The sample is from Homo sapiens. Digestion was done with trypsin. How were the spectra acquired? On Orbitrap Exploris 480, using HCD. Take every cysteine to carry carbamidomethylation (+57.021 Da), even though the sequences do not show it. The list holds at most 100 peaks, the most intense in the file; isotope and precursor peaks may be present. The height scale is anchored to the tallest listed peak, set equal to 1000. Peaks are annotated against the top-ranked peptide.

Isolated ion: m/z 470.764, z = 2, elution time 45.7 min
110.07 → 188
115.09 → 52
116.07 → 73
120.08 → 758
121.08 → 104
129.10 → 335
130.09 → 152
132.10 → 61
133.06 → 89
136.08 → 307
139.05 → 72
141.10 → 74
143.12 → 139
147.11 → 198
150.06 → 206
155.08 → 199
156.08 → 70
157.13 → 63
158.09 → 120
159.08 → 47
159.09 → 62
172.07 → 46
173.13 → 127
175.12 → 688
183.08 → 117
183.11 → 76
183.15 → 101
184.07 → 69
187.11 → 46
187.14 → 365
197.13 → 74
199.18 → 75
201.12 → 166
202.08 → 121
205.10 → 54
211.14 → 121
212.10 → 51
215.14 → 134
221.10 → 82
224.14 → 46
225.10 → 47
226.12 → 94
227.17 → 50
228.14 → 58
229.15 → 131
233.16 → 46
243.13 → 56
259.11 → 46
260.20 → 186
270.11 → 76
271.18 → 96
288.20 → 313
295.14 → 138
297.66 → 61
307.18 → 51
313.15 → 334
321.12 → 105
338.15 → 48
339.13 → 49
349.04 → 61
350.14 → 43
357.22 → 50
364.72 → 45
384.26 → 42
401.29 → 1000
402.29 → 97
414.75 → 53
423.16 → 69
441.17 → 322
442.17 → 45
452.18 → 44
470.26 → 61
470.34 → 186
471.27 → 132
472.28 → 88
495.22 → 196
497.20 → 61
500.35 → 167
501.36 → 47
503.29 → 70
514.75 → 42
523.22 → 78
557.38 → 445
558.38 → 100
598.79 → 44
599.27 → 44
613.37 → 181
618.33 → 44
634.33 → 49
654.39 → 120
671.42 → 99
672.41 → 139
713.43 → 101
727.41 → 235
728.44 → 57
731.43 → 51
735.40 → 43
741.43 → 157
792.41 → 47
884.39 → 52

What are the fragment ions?
175.12 is y1; 288.20 is y2; 401.29 is y3; 500.35 is y4; 557.38 is y5; 671.42 is y6; 183.08 is b2; 270.11 is b3; 441.17 is b5; 158.09 is y1-NH3; 271.18 is y2-NH3; 384.26 is y3-NH3; 654.39 is y6-NH3; 741.43 is y7-NH3; 523.22 is b6-NH3; 155.08 is a2; 259.11 is int SNG; 402.29 is y3 isotope; 501.36 is y4 isotope; 558.38 is y5 isotope

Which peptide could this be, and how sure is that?
(pyro)-QASNGVLIR (confidence 99%)

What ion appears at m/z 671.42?
Peak m/z 671.42 -> y6: the last 6 residues (NGVLIR), charge 1+.

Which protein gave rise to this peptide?
Aminopeptidase N (ANPEP, P15144), residues 293 to 301.

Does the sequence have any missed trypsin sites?
No, none.

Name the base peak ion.
m/z 401.29 represents y3, namely the last 3 residues (LIR), charge 1+.